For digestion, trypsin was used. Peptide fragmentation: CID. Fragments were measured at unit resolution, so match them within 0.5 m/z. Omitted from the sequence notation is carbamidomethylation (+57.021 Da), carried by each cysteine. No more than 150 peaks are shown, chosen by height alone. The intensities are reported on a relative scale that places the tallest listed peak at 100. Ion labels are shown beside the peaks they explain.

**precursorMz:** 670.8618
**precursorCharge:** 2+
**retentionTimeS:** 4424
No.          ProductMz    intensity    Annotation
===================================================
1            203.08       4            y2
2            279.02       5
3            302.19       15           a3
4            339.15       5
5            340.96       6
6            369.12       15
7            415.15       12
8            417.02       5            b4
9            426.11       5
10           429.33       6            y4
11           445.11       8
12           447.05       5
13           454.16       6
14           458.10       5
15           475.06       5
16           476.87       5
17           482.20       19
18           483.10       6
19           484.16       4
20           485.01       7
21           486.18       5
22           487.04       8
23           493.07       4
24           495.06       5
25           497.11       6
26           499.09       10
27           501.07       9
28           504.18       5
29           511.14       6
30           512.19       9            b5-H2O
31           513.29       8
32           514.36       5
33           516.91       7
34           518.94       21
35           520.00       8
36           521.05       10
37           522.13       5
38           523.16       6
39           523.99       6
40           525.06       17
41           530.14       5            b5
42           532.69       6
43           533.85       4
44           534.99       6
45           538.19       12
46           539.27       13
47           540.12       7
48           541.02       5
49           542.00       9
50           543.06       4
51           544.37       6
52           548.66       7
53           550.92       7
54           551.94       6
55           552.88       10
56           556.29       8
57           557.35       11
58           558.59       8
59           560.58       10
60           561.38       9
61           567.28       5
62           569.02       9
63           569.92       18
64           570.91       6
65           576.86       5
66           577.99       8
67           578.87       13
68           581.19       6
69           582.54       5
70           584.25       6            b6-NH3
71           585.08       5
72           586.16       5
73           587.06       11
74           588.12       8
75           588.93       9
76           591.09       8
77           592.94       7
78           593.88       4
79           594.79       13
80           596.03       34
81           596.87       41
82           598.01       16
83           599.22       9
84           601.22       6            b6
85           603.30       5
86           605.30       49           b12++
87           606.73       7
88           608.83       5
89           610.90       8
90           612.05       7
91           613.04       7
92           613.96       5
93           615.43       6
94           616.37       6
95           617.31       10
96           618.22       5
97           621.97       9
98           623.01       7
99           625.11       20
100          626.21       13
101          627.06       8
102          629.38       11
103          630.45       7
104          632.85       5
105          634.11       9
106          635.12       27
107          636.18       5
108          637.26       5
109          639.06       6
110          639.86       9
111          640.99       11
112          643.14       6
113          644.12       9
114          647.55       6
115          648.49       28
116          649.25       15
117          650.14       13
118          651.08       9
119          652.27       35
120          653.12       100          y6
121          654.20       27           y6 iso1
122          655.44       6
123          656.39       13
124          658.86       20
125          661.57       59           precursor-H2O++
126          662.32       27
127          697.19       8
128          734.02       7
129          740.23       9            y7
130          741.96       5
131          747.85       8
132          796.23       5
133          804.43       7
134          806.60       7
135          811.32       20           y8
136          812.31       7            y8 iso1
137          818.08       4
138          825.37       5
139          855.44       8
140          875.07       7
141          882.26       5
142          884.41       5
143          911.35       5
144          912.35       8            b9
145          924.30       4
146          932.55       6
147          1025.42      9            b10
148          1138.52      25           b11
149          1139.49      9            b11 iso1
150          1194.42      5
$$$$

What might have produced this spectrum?
  TNNSIASSHILAL (0.95)